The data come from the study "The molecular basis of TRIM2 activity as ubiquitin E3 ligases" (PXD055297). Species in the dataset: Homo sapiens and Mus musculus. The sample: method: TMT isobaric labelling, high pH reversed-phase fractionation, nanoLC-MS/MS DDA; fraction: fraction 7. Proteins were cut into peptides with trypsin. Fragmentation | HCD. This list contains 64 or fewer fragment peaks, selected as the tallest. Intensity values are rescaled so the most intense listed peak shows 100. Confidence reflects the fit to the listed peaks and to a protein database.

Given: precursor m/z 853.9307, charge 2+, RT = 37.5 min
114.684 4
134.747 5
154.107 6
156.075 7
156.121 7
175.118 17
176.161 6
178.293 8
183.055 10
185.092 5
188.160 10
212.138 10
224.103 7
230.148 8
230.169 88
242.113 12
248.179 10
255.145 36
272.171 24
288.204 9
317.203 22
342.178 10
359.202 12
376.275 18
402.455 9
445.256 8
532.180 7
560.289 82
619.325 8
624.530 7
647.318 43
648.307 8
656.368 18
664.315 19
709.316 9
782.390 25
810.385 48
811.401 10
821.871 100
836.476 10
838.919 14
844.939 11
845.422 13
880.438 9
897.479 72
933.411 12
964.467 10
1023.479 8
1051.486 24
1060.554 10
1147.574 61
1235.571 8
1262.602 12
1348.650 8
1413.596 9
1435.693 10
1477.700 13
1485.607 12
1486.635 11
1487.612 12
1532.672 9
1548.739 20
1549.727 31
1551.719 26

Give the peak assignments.
175.118 (y(1)+ +R), 272.171 (y(2)+ +P), 359.202 (y(3)+ +S), 656.368 (y(6)+ +PSL), 897.479 (y(9)+ +PGS), 1060.554 (y(10)+ +Y), 1147.574 (y(11)+ +S), 1262.602 (y(12)+ +D), 317.203 (b(1)+ +(tmt)-S), 445.256 (b(2)+ +Q), 560.289 (b(3)+ +D), 647.318 (b(4)+ +S), 810.385 (b(5)+ +Y), 964.467 (b(7)+ +PG), 1051.486 (b(8)+ +S), 1235.571 (b(10)+ +PS), 1348.650 (b(11)+ +L), 1435.693 (b(12)+ +S), 255.145 (y(2)-NH3+), 342.178 (y(3)-NH3+), 880.438 (y(9)-NH3+), 619.325 (a(4)+), 782.390 (a(5)+), 844.939 (prec-H2O++), 845.422 (prec-NH3++), 185.092 (int(SP)), 224.103 (int(PGS-H2O)), 242.113 (int(PGS)), 230.169 (whole tag)

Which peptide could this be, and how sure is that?
(tmt)-SQDSYPGSPSLSPR 99%